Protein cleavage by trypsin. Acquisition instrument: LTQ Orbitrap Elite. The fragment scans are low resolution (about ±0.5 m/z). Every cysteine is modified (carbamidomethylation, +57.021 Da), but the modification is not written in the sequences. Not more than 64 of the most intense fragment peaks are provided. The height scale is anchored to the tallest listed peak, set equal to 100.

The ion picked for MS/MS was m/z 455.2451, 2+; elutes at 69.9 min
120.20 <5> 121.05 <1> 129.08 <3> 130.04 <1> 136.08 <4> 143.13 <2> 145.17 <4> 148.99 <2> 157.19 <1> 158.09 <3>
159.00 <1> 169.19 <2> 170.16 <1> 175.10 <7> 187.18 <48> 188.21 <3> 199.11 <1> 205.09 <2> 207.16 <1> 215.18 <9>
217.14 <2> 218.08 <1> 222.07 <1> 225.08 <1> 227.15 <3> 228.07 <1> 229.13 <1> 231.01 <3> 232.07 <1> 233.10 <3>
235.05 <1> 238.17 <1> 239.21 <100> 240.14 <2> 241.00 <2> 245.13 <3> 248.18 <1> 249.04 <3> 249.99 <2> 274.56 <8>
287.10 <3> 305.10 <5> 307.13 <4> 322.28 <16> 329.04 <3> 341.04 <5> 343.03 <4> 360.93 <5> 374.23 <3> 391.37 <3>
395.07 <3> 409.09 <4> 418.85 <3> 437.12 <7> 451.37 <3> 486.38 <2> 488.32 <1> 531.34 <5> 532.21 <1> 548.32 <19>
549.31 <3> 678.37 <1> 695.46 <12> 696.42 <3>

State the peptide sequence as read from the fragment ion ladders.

The precursor's neutral mass is 908.476 Da, given m/z 455.2451 and charge 2+.

From the C-terminus, the y series, with water plus one proton (19.018) as its origin:
y1 175.10: +156.08 = R
y2 322.28: +147.18 = F
y3 451.37: +129.09 = E
y4 548.32: +96.95 = P
y5 695.46: +147.14 = F
Whole peptide (MH+) minus the last y ion: 214.02 = a gap consistent with D + V, or L/I + T

The steps fix [214.02 Da]FPEFR, where a mass stands for residues that they leave open.

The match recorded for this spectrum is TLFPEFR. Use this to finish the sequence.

214.02: TL, 214.132 by calculation
Total: 908.476 Da calculated, 908.476 Da from the precursor.

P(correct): 98%
Marked peaks:
| m/z | ion |
|---|---|
| 120.20 | imm F |
| 158.09 | y1-NH3 |
| 175.10 | y1 |
| 187.18 | a2 |
| 215.18 | b2 |
| 274.56 | y4++ |
| 322.28 | y2 |
| 451.37 | y3 |
| 531.34 | y4-NH3 |
| 532.21 | y4-NH3 isotope |
| 548.32 | y4 |
| 549.31 | y4 isotope |
| 695.46 | y5 |
| 696.42 | y5 isotope |